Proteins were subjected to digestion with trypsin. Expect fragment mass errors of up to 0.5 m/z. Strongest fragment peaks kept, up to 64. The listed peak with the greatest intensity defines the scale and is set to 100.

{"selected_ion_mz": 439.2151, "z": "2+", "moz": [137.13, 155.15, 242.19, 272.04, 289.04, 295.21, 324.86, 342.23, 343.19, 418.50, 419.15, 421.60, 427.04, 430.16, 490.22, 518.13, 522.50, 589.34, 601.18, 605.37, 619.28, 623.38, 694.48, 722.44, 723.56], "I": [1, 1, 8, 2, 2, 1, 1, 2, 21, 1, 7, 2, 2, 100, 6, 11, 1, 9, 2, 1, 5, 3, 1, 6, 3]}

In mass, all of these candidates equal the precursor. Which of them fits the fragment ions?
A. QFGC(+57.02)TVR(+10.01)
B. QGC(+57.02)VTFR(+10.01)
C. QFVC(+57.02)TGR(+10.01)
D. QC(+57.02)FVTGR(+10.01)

(D)

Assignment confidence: 98%
Annotation: 242.19: y2, 343.19: y3, 589.34: y5, 289.04: b2, 272.04: b2-NH3, 419.15: b3-NH3, 518.13: b4-NH3, 619.28: b5-NH3, 430.16: precursor-H2O++